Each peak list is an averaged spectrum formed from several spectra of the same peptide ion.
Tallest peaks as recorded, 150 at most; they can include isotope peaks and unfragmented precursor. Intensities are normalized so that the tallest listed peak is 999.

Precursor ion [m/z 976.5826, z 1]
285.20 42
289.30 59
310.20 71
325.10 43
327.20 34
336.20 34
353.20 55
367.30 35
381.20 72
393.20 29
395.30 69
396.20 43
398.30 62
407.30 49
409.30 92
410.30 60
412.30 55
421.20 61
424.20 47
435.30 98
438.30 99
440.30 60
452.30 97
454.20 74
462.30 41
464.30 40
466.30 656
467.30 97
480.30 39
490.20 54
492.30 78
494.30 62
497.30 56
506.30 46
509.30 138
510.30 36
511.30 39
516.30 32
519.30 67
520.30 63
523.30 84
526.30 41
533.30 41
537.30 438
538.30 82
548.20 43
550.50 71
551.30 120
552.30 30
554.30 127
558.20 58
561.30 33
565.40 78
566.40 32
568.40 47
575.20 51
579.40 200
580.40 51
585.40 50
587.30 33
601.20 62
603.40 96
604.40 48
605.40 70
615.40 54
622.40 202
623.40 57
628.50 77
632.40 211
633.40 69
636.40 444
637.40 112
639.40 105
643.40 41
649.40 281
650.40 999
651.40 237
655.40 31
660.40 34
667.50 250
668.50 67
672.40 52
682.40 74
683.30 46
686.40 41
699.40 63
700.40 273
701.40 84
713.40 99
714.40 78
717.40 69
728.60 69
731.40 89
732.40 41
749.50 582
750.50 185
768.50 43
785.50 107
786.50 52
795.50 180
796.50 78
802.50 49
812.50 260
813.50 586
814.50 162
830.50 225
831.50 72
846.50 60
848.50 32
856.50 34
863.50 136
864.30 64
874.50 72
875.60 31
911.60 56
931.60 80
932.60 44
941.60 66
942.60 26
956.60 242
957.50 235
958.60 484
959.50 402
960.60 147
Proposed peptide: INLGIGVYK (very high, 99%)
Molecular formula: C46H77N11O12 | Matched intensity: 45% | Bond coverage: 8 of 8 | Protein match: Aspartate aminotransferase (aspC, P00509) | Position in protein: 29-37 | Protein's organism: Escherichia coli
Fragment annotation: 409.30 [y3], 466.30 [y4], 467.30 [y4 isotope], 579.40 [y5], 580.40 [y5 isotope], 636.40 [y6], 637.40 [y6 isotope], 639.40 [a7], 649.40 [b7-H2O], 650.40 [b7-NH3], 651.40 [b7-NH3 isotope], 667.50 [b7], 668.50 [b7 isotope], 749.50 [y7], 750.50 [y7 isotope], 812.50 [b8-H2O], 813.50 [b8-NH3], 814.50 [b8-NH3 isotope], 830.50 [b8], 831.50 [b8 isotope], 863.50 [y8], 958.60 [p-H2O]

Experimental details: Organism: Escherichia coli. Fragmentation by CID. Fragment masses are of low resolution, good to about 0.5 m/z.